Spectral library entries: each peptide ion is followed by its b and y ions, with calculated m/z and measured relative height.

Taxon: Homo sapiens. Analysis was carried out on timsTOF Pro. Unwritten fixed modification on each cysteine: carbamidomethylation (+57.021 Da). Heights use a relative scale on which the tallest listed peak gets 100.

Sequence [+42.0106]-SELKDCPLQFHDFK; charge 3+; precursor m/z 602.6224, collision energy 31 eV
pico 259.092 intens. 58.8 = b2; pico 372.177 intens. 100.0 = b3; pico 546.267 intens. 39.9 = y4; pico 615.298 intens. 66.2 = b5; pico 693.336 intens. 39.2 = y5; pico 717.845 intens. 29.1 = y11++; pico 774.387 intens. 55.4 = y12++; pico 775.329 intens. 35.1 = b6;
pico 821.394 intens. 37.2 = y6; pico 872.382 intens. 45.9 = b7; pico 985.466 intens. 15.5 = b8; pico 1031.531 intens. 75.7 = y8

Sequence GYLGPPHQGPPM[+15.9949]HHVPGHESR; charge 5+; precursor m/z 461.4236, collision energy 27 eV
pico 221.092 intens. 73.3 = b2; pico 262.151 intens. 41.5 = y2; pico 264.630 intens. 67.0 = y4++; pico 341.667 intens. 73.9 = y6++; pico 391.194 intens. 39.2 = y3; pico 391.198 intens. 48.9 = b4; pico 528.253 intens. 46.6 = y4; pico 551.277 intens. 36.4 = b11++;
pico 682.327 intens. 100.0 = y6; pico 698.831 intens. 56.8 = y12++; pico 722.362 intens. 62.5 = b7; pico 727.341 intens. 77.3 = y13++; pico 781.395 intens. 48.3 = y7; pico 791.371 intens. 25.6 = y14++; pico 918.454 intens. 34.7 = y8; pico 1202.548 intens. 24.4 = y10

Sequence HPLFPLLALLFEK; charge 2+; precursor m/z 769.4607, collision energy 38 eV
pico 423.224 intens. 95.4 = y3; pico 495.271 intens. 52.3 = b4; pico 536.308 intens. 53.5 = y4; pico 649.392 intens. 79.1 = y5; pico 1002.614 intens. 47.7 = b9; pico 1043.650 intens. 48.8 = y9; pico 1190.718 intens. 100.0 = y10; pico 1303.802 intens. 44.2 = y11

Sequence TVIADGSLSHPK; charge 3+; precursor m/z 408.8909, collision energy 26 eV
pico 244.166 intens. 93.7 = y2; pico 334.690 intens. 47.2 = y6++; pico 381.224 intens. 100.0 = y3; pico 468.257 intens. 89.0 = y4; pico 491.254 intens. 33.1 = b10++; pico 725.394 intens. 36.2 = y7; pico 840.421 intens. 42.5 = y8; pico 911.458 intens. 62.2 = y9

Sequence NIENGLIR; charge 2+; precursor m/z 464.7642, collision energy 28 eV
pico 228.134 intens. 7.1 = b2; pico 288.203 intens. 6.8 = y2; pico 357.177 intens. 9.5 = b3; pico 401.287 intens. 5.5 = y3; pico 458.309 intens. 8.8 = y4; pico 528.241 intens. 8.7 = b5; pico 572.352 intens. 23.0 = y5; pico 701.394 intens. 100.0 = y6;
pico 814.478 intens. 5.2 = y7

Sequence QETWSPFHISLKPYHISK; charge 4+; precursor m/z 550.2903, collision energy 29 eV
pico 234.145 intens. 44.3 = y2; pico 347.229 intens. 64.4 = y3; pico 359.156 intens. 58.3 = b3; pico 372.706 intens. 63.5 = y6++; pico 484.288 intens. 32.2 = y4; pico 536.811 intens. 100.0 = y9++; pico 593.353 intens. 18.3 = y10++; pico 632.267 intens. 18.3 = b5;
pico 647.351 intens. 32.2 = y5; pico 661.883 intens. 77.4 = y11++; pico 735.417 intens. 73.9 = y12++; pico 744.404 intens. 83.5 = y6; pico 783.943 intens. 62.6 = y13++; pico 985.583 intens. 33.0 = y8; pico 1072.615 intens. 31.3 = y9; pico 1185.699 intens. 22.6 = y10

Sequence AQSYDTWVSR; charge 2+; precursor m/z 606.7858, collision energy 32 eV
pico 287.135 intens. 44.3 = b3; pico 361.219 intens. 56.5 = y3; pico 547.299 intens. 72.2 = y4; pico 648.346 intens. 46.1 = y5; pico 763.373 intens. 62.6 = y6; pico 926.437 intens. 40.9 = y7; pico 1013.469 intens. 100.0 = y8

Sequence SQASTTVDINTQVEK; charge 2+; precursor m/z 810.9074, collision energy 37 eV
pico 216.098 intens. 55.6 = b2; pico 276.155 intens. 43.6 = y2; pico 287.135 intens. 96.6 = b3; pico 375.224 intens. 100.0 = y3; pico 576.262 intens. 26.5 = b6; pico 604.330 intens. 47.9 = y5; pico 675.331 intens. 32.5 = b7; pico 718.373 intens. 67.5 = y6;
pico 790.358 intens. 71.8 = b8; pico 831.457 intens. 62.4 = y7; pico 903.442 intens. 53.0 = b9; pico 946.484 intens. 34.2 = y8; pico 1045.552 intens. 19.7 = y9; pico 1146.600 intens. 41.0 = y10; pico 1247.648 intens. 64.1 = y11

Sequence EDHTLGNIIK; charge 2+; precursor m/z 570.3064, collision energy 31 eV
pico 260.197 intens. 93.1 = y2; pico 382.136 intens. 99.0 = b3; pico 483.183 intens. 55.9 = b4; pico 544.345 intens. 100.0 = y5; pico 653.289 intens. 65.7 = b6; pico 657.429 intens. 21.6 = y6; pico 758.477 intens. 100.0 = y7; pico 767.332 intens. 51.0 = b7;
pico 880.416 intens. 10.8 = b8; pico 895.536 intens. 35.3 = y8

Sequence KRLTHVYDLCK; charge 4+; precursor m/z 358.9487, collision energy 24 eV
pico 307.143 intens. 57.5 = y2; pico 318.701 intens. 80.8 = b5++; pico 368.235 intens. 83.3 = b6++; pico 420.228 intens. 70.8 = y3; pico 499.335 intens. 24.2 = b4; pico 507.280 intens. 100.0 = b8++; pico 535.254 intens. 41.7 = y4; pico 636.394 intens. 48.3 = b5;
pico 698.318 intens. 42.5 = y5

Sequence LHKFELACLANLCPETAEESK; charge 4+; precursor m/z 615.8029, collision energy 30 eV
pico 126.079 intens. 31.2 = b2++; pico 251.150 intens. 44.4 = b2; pico 282.137 intens. 16.2 = y5++; pico 363.187 intens. 24.7 = y3; pico 379.245 intens. 32.2 = b3; pico 420.242 intens. 14.7 = b7++; pico 445.709 intens. 63.4 = y8++; pico 492.230 intens. 27.8 = y4;
pico 500.258 intens. 59.1 = b8++; pico 525.724 intens. 23.8 = y9++; pico 556.800 intens. 45.0 = b9++; pico 563.267 intens. 49.7 = y5; pico 582.266 intens. 16.2 = y10++; pico 592.318 intens. 32.2 = b10++; pico 639.288 intens. 16.2 = y11++; pico 649.340 intens. 78.4 = b11++;
pico 655.356 intens. 39.7 = b5; pico 664.315 intens. 77.8 = y6; pico 705.882 intens. 33.7 = b12++; pico 731.348 intens. 5.6 = y13++; pico 768.440 intens. 10.9 = b6; pico 793.357 intens. 28.4 = y7; pico 834.423 intens. 25.9 = b14++; pico 839.477 intens. 22.2 = b7;
pico 890.410 intens. 100.0 = y8; pico 999.508 intens. 21.6 = b8; pico 1112.592 intens. 14.1 = b9; pico 1183.629 intens. 11.6 = b10; pico 1297.672 intens. 15.3 = b11; pico 1410.756 intens. 6.6 = b12